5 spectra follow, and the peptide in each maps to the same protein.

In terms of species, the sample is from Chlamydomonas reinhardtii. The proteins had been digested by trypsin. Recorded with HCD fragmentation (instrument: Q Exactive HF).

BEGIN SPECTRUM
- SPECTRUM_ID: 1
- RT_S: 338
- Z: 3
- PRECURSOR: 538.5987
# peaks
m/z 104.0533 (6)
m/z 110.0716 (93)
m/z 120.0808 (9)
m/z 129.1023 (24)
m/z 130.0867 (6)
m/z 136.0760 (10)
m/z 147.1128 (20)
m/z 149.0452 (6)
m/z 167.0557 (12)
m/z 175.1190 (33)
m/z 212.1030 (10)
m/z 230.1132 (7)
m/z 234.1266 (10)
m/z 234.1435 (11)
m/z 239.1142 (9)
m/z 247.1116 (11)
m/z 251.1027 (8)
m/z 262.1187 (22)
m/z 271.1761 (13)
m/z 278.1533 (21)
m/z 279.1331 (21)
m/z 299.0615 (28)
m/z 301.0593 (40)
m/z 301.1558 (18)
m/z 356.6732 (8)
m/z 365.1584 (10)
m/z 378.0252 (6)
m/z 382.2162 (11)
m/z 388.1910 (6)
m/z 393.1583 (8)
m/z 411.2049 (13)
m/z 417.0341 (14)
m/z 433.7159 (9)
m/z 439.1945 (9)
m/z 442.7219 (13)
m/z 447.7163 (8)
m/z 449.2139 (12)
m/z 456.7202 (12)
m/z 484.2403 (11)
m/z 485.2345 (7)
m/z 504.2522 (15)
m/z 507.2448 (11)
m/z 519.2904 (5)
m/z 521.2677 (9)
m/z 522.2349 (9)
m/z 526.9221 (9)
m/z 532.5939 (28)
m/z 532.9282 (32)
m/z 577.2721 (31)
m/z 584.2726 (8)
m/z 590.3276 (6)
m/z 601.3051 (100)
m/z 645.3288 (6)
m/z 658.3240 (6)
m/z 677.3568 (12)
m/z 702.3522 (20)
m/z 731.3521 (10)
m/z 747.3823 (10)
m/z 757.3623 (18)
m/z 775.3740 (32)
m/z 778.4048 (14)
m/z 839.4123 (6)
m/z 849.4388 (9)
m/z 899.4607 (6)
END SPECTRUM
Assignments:
ion	m/z
y1	175.1190
y5	504.2522
y6	601.3051
y6++	301.1558
y7	702.3522
y8	839.4123
b3	449.2139
b4	577.2721
b6	775.3740
b6++	388.1910
b7++	456.7202
b8++	507.2448
y8-H2O++	411.2049
b6-H2O	757.3623
b7-H2O++	447.7163
a6	747.3823
parent-H2O+++	532.5939
PGG internal	212.1030
TH internal	239.1142
Imm-H	110.0716
Imm-Y	136.0760
parent-H2O+++ isotope	532.9282
Likeliest peptide: RYEQPTHTPGGNTR
Match probability: 99%

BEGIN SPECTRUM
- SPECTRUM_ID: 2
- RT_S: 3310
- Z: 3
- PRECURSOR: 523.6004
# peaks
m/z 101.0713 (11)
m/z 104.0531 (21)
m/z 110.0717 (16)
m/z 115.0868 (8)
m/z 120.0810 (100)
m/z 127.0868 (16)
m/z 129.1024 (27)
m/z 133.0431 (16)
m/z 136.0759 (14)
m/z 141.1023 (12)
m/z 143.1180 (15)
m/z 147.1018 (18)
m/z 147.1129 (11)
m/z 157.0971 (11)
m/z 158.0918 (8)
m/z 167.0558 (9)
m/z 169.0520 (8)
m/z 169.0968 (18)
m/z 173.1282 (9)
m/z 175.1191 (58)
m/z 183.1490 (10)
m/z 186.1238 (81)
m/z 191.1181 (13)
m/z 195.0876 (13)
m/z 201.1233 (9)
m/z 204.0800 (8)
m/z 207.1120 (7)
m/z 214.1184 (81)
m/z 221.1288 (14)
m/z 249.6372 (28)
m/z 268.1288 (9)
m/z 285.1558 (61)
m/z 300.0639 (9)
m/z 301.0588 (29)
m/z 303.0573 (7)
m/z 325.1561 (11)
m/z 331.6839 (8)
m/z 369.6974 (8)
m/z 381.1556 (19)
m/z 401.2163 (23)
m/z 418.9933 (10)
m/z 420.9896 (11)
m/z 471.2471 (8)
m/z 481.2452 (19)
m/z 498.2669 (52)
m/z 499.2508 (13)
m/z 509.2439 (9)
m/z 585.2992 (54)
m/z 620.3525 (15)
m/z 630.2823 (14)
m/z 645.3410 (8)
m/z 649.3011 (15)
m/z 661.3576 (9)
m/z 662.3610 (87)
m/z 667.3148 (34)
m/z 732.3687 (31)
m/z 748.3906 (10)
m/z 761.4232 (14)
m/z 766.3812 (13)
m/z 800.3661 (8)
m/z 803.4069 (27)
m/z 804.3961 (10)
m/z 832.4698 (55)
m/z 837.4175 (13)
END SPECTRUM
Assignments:
ion	m/z
y1	175.1191
y3	401.2163
y4	498.2669
y4++	249.6372
y5	585.2992
y6	732.3687
y7	803.4069
b2	195.0876
b6	509.2439
b8	667.3148
b9	766.3812
b10	837.4175
y1-NH3	158.0918
y4-NH3	481.2452
y9-H2O++	471.2471
b8-H2O	649.3011
b8-H2O++	325.1561
GGV internal	214.1184
Imm-H	110.0717
Imm-F	120.0810
Likeliest peptide: GHTGGVTGVAFSPPER
Match probability: 99%

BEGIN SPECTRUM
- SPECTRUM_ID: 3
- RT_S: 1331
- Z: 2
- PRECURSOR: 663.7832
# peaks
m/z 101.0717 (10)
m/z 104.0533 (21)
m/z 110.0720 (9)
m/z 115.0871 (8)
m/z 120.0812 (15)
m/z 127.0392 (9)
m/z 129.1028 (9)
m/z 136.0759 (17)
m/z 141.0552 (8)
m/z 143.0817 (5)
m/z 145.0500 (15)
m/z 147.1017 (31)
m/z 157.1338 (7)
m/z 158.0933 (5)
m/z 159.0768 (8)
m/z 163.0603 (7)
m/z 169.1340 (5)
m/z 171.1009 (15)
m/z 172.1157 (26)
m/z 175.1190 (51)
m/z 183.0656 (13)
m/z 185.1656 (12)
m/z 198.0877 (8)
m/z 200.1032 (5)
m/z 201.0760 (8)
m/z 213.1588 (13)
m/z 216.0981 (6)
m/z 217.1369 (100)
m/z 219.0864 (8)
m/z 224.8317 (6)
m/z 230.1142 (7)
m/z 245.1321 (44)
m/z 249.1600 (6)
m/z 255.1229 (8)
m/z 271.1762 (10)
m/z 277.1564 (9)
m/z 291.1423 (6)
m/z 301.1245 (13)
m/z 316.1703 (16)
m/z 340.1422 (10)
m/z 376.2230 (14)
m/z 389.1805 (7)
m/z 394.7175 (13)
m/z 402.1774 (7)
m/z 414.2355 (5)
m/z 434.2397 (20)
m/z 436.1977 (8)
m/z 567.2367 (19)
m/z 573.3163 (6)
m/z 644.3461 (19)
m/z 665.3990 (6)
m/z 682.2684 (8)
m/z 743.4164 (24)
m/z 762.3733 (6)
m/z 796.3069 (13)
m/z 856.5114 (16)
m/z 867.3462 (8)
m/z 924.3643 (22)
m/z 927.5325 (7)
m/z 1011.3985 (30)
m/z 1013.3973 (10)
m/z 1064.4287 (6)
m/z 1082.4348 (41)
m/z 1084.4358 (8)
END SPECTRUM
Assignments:
ion	m/z
y1	175.1190
y3	436.1977
y4	567.2367
y5	682.2684
y6	796.3069
y7	867.3462
y8	924.3643
y9	1011.3985
y10	1082.4348
b2	245.1321
b3	316.1703
y1-NH3	158.0933
y10-H2O	1064.4287
a2	217.1369
AS internal	159.0768
ASG-H2O internal	198.0877
ASG internal	216.0981
Imm-M	104.0533
Likeliest peptide: MLASGANDMTC[+57.0215]R
Match probability: 99%

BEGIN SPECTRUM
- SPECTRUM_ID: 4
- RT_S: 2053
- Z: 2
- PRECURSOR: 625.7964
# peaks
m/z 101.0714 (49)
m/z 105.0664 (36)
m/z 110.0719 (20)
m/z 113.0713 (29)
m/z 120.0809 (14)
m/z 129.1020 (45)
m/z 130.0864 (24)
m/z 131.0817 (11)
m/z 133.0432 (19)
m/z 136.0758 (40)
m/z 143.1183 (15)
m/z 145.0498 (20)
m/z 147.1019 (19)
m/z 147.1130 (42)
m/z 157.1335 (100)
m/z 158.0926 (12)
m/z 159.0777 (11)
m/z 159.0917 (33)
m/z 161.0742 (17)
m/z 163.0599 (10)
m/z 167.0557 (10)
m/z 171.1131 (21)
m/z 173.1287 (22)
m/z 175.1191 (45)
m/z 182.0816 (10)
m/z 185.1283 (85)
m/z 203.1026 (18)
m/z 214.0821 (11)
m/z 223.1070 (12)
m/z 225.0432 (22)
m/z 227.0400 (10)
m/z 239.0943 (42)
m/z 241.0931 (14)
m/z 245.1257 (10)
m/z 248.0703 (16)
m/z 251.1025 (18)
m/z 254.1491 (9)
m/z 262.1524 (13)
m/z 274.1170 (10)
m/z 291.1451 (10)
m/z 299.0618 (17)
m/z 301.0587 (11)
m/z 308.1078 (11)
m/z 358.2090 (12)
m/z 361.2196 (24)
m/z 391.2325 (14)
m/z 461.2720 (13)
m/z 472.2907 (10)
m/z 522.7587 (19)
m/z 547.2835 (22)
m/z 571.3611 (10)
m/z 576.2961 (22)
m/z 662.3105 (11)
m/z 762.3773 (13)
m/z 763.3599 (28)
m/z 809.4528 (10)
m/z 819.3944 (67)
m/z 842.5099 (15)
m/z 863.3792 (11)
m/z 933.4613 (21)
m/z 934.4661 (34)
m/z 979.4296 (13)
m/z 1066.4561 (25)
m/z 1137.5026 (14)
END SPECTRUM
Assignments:
ion	m/z
y1	147.1130
y4	461.2720
y5	576.2961
y6	762.3773
y7	819.3944
y8	979.4296
y9	1066.4561
y10	1137.5026
b2	185.1283
y1-H2O	129.1020
y1-NH3	130.0864
b3-H2O	254.1491
a2	157.1335
Imm-C(cam)	133.0432
Imm-W	159.0917
Likeliest peptide: LASC[+57.0215]GWDNTVK
Match probability: 99%
Further peaks fit a co-eluting peptide: GMQGLTDADVSR, 2+, precursor 625.30. Ions: y1 175.1191, y2 262.1524, y3 361.2196, y5 547.2835, y6 662.3105, y7 763.3599, y9 933.4613

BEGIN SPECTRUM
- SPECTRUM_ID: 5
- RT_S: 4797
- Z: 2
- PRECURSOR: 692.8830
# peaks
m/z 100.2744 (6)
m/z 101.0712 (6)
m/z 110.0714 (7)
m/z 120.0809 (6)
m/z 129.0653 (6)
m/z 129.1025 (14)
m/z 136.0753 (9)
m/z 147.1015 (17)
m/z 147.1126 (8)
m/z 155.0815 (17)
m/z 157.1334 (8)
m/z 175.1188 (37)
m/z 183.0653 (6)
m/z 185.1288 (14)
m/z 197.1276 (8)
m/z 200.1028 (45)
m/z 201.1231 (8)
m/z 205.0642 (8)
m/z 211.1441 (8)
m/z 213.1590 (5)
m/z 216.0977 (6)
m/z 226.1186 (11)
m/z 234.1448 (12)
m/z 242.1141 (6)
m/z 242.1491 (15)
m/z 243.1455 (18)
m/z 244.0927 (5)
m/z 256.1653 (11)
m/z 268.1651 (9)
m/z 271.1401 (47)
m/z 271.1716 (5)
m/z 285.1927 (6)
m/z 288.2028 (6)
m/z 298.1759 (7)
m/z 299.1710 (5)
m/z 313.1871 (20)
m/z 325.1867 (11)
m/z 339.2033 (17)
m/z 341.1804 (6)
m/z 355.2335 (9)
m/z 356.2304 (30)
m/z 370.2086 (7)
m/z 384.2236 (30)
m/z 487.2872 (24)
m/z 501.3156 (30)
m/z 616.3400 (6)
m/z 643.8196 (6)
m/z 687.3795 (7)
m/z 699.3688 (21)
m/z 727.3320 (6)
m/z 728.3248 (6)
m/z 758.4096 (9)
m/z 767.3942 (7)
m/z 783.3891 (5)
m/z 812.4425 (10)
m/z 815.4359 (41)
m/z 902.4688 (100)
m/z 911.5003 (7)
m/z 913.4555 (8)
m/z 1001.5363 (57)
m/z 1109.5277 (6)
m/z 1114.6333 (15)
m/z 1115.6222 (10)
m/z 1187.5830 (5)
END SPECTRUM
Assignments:
ion	m/z
y1	175.1188
y2	288.2028
y4	501.3156
y5	616.3400
y6	687.3795
y7	758.4096
y8	815.4359
y9	902.4688
y10	1001.5363
b2	129.0653
b3	200.1028
b4	271.1401
b5	384.2236
a2	101.0712
a4	243.1455
a5	356.2304
AL-CO internal	157.1334
AL internal	185.1288
LV internal	213.1590
SGA internal	216.0977
AAL internal	256.1653
GAAL internal	313.1871
AALV internal	355.2335
Likeliest peptide: AGAALVSGAADNVIR
Match probability: 99%

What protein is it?
Nephrocystin 3-like N-terminal domain-containing protein (CHLRE_04g222000v5, A0A2K3DUD7).